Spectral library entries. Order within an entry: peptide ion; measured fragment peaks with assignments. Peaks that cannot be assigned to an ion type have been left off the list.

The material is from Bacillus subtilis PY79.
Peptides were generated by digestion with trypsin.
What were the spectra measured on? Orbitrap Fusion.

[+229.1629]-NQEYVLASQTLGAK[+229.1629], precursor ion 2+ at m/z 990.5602
[136.076,5%] [imm. Y], [230.171,83%] [intact tag], [316.219,9%] [a1], [344.214,34%] [b1], [376.277,41%] [y1], [444.278,18%] [a2]
[447.314,15%] [y2], [472.273,32%] [b2], [504.336,48%] [y3], [573.321,25%] [a3], [584.292,4%] [b3-NH3], [601.316,88%] [b3]
[617.420,19%] [y4], [718.469,20%] [y5], [736.385,31%] [a4], [747.354,7%] [b4-NH3], [764.380,100%] [b4], [835.453,22%] [a5]
[846.527,5%] [y6], [863.448,80%] [b5], [933.558,24%] [y7], [959.509,5%] [b6-NH3], [976.532,47%] [b6], [1004.596,23%] [y8]
[1047.569,28%] [b7], [1116.594,5%] [b8-H2O], [1117.680,17%] [y9], [1134.603,8%] [b8], [1216.749,6%] [y10], [1379.811,4%] [y11]
Conf.: secure, 99%